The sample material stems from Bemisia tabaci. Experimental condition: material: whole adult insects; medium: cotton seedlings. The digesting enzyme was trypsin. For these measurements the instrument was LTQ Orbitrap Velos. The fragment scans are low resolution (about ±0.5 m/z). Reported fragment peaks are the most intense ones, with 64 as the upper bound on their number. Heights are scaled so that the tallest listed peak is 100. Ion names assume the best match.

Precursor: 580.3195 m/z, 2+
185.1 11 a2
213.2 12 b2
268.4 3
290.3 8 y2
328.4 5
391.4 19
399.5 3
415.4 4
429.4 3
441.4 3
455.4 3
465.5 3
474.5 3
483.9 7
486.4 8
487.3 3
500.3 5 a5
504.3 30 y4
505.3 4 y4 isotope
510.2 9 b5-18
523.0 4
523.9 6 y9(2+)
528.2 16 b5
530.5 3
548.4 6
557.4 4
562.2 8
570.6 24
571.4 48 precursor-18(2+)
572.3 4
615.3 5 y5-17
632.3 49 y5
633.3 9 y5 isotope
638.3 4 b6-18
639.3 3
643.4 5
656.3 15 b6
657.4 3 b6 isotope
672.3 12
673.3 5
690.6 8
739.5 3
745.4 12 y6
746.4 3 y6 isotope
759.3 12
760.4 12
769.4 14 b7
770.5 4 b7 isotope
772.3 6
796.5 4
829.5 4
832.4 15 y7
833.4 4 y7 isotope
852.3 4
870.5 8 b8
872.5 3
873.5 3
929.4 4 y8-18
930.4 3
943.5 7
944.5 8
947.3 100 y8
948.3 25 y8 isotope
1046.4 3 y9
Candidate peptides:
1. LVDSLQLTDR	very strong
Modifications: none; Formula: C49H86N14O18; Error: -0.0 ppm; Cleavages seen: 8 of 9; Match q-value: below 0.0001; Taxon: Bemisia tabaci; Order not fixed by the main ion series: D9-R10